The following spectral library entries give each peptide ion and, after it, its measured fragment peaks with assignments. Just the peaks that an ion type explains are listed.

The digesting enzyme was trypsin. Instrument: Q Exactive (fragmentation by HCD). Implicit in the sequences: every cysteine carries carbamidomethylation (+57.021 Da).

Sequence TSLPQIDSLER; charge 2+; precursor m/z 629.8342
479.25 : 100.0 [y8 2+]
957.49 : 69.1 [y8]
732.38 : 21.2 [y6]
284.16 : 18.2 [b3-H2O]
226.12 : 16.3 [internal PQ]
189.09 : 13.5 [b2]
619.30 : 12.4 [y5]
470.74 : 12.0 [y8-NH3 2+]
860.44 : 11.2 [y7]
535.79 : 10.9 [y9 2+]
504.28 : 8.1 [y4]
171.08 : 6.7 [b2-H2O]
175.12 : 5.0 [y1]
161.09 : 3.9 [a2]
339.20 : 3.6 [internal LPQ]
198.12 : 3.1 [internal PQ-CO]
421.72 : 2.5 [y7-H2O 2+]
454.23 : 2.3 [internal PQID]
1070.58 : 2.3 [y9]
843.42 : 1.8 [y7-NH3]
430.73 : 1.6 [y7 2+]
302.17 : 1.3 [b3]
304.16 : 1.2 [y2]
101.07 : 1.2 [imm(Q)]
Estimated probability: 99%

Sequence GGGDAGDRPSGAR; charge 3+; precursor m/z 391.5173
443.73 : 100.0 [y9 2+]
408.21 : 71.5 [y8 2+]
529.75 : 49.6 [y11 2+]
501.24 : 34.1 [y10 2+]
115.05 : 33.6 [b2]
87.06 : 26.8 [a2]
322.18 : 21.7 [y6 2+]
175.12 : 14.5 [y1]
127.05 : 13.6 [internal SG-H2O]
487.26 : 13.0 [y5]
172.07 : 12.1 [b3]
379.70 : 11.5 [y7 2+]
230.08 : 9.0 [internal GGD]
173.05 : 8.9 [internal GD]
287.10 : 6.7 [b4]
520.75 : 6.1 [y11-H2O 2+]
385.51 : 6.0 [prec-H2O 3+]
145.06 : 4.7 [internal SG]
159.08 : 4.7 [internal DA-CO]
158.09 : 4.4 [y1-NH3]
492.23 : 4.4 [y10-H2O 2+]
435.21 : 3.2 [y9-NH3 2+]
521.24 : 3.0 [y11-NH3 2+]
399.70 : 2.9 [y8-NH3 2+]
187.07 : 2.6 [internal DA]
244.09 : 2.5 [internal GDA]
Estimated probability: 99%

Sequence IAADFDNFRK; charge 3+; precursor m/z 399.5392
86.10 : 100.0 [imm(L/I)]
413.71 : 24.5 [y6 2+]
471.22 : 20.7 [y7 2+]
120.08 : 20.5 [imm(F)]
506.74 : 20.1 [y8 2+]
542.26 : 17.9 [y9 2+]
115.09 : 17.4 [internal AA-CO]
679.35 : 17.1 [y5]
157.13 : 15.8 [a2]
235.11 : 15.8 [internal DF-CO]
564.32 : 14.4 [y4]
826.42 : 14.3 [y6]
143.08 : 13.3 [internal AA]
941.44 : 12.9 [y7]
129.10 : 8.9 [y1-H2O]
258.11 : 8.1 [internal AAD]
84.08 : 7.9 [imm(K-NH3)]
185.13 : 7.4 [b2]
187.07 : 5.5 [internal AD]
450.28 : 4.6 [y3]
159.08 : 4.3 [internal AD-CO]
147.11 : 4.2 [y1]
282.66 : 3.4 [y4 2+]
497.74 : 3.2 [y8-H2O 2+]
263.10 : 2.9 [internal DF]
662.32 : 2.7 [y5-NH3]
Estimated probability: 99%